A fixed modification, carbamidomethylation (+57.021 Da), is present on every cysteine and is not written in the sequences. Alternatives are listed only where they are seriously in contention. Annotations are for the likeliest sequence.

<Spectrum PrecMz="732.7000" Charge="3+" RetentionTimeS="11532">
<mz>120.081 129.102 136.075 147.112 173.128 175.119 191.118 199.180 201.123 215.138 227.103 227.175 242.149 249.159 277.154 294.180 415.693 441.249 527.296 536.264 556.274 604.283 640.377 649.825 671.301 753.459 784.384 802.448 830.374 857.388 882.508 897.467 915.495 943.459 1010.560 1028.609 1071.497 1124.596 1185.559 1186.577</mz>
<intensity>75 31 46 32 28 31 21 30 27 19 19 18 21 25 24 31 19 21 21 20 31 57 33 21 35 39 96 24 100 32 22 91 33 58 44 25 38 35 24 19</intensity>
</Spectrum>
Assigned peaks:
830.374  b(7)
784.384  y(6)
897.467  y(7)
120.081  imm(F)
943.459  b(8)
604.283  b(5)
1010.560  y(8)
671.301  y(5)
1124.596  y(9)
147.112  y(1)
556.274  y(4)
129.102  y(1)-H2O
294.180  y(2)
199.180  LL-CO internal
1185.559  b(10)
277.154  y(2)-NH3
441.249  y(3)
649.825  b(11)++
242.149  LQ internal
191.118  a(2)
536.264  b(9)++
227.103  PE internal
415.693  b(7)++
227.175  LL internal
Possible identities:
* AFDRNPELQNLLLDDFFK with an M+1 precursor (90%)
Modifications: none; Calculated mass: 2194.1059 Da; Backbone bonds with an ion: 12 of 17; From protein: 6-phosphogluconate dehydrogenase, decarboxylating (PGD, P52209); Species: Homo sapiens; Order not shown by the fragments: A1-N5, P6-E7

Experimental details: The analysed material came from Homo sapiens. Fragment ions were generated by HCD.